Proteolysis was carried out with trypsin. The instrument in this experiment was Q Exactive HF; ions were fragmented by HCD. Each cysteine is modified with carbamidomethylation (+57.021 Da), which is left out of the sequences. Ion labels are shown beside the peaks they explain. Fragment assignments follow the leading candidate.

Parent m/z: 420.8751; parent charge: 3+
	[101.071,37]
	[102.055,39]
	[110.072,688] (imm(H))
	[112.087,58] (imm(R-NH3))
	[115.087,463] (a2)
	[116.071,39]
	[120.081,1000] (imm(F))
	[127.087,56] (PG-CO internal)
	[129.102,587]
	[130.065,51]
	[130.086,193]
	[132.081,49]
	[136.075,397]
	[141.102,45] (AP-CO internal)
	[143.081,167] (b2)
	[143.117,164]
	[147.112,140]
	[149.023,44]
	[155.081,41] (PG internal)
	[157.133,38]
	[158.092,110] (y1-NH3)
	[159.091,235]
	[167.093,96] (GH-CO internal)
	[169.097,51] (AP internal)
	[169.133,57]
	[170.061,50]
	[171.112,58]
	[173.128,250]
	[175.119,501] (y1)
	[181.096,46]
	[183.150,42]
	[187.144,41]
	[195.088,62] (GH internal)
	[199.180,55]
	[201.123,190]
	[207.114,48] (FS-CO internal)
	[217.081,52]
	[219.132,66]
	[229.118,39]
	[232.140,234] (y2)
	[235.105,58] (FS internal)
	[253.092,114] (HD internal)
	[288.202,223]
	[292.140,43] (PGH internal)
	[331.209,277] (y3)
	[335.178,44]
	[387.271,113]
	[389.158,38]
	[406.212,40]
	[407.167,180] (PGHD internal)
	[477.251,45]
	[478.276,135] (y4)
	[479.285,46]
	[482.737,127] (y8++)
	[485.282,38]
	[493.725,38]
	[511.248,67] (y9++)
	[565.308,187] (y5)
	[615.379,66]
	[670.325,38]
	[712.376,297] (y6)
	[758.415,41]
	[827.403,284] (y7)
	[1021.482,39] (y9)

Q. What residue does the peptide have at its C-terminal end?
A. Arginine (R).

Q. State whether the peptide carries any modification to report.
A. The answer is no.

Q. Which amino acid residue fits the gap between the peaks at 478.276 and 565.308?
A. The residue mass of serine (S) is 87.032, which matches the gap of 87.032.

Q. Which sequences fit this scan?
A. AAPGHDFSFVGR
Assignment confidence: 99%

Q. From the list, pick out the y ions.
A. y1, y2, y3, y4, y5, y6, y7, y8 and y9.

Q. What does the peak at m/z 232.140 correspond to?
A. You are looking at y2 at m/z 232.140, which corresponds to the last 2 residues (GR), charge 1+.

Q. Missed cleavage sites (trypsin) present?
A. Count: 0.

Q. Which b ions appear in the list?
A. b2.